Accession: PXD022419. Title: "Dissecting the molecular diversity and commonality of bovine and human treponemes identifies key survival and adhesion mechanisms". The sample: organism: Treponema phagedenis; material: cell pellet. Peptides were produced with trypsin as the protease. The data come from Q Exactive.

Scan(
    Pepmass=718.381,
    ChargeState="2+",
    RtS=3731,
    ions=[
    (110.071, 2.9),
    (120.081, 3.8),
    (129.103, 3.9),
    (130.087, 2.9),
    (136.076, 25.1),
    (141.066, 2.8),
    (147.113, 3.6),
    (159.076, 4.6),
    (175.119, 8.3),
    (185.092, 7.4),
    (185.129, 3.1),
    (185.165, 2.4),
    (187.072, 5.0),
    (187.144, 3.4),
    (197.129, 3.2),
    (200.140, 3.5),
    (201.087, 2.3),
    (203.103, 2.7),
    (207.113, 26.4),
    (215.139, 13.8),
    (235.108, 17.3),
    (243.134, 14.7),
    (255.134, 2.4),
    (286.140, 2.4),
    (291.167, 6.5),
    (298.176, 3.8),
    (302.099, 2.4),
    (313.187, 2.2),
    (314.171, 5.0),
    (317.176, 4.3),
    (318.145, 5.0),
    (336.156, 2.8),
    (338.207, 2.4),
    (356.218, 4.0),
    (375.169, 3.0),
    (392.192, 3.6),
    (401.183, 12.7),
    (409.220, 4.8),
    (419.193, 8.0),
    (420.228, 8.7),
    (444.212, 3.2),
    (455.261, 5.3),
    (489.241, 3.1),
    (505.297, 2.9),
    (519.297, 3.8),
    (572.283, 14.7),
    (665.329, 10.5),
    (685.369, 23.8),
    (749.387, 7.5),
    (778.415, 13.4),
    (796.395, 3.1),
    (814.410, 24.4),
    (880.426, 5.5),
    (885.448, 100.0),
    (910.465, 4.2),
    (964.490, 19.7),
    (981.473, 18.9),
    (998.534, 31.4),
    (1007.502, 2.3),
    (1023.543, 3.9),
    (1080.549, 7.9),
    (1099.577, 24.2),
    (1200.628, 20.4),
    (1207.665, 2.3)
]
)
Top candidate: ELLVTMTEVC(cam)LK - high
Modifications: carbamidomethylation on C10
Elemental formula: C62H110N14O20S2
Calculated mass: 1434.7462 Da
Intensity explained: 16%
Cleavages seen: 8 of 11
Neutral mass: 1434.747 Da
Residues the ladder does not order: E1-L2, T7-E8, C10-L11
What each peak is:
* 981.473 = y8
* 243.134 = b2
* 215.139 = a2
* 420.228 = y3
* 1080.549 = y9
* 749.387 = y6
* 880.426 = y7
* 356.218 = b3
* 129.103 = y1-H2O
* 519.297 = y4
* 147.113 = y1
* 130.087 = y1-NH3
* 338.207 = b3-H2O
Probably co-isolated: GEDGLWLC(cam)TLSGK (2+, m/z 718.35): b2 187.072, y3 291.167, b3 302.099, y5 505.297, y6 665.329, y7 778.415, y8 964.490